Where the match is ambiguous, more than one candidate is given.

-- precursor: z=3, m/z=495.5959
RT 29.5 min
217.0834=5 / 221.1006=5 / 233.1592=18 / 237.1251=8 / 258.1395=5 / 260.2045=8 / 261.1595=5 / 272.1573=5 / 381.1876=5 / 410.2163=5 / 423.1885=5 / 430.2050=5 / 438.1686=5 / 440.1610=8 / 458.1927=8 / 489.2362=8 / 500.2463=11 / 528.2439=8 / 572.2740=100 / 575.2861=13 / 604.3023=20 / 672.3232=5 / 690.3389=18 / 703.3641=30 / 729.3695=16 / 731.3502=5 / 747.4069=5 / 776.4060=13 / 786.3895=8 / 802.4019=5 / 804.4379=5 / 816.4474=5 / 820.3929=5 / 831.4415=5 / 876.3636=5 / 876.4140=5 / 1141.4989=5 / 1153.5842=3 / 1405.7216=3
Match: REATNPLVAQEEK (highly likely, 90%)
Modified residues: none
Molecular formula: C62H105N19O23
Calculated mass: 1483.7631 Da
Mass error: +1.9 ppm
Matched intensity: 39%
Backbone bonds with an ion: 4 of 12
Neutral mass: 1483.766 Da
Order not fixed by the main ion series: R1-N5, A9-K13
Peaks accounted for:
ion	m/z
y5	604.3023
y6 +V	703.3641
y7 +L	816.4474
b5	572.2740

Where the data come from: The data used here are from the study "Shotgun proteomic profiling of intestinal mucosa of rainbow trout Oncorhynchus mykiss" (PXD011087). Origin (species): Oncorhynchus mykiss. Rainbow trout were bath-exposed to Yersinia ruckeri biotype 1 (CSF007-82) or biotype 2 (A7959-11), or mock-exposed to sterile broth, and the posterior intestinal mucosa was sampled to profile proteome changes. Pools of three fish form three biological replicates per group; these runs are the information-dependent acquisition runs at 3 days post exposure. Proteins were subjected to digestion with trypsin. Acquisition instrument: TripleTOF 5600.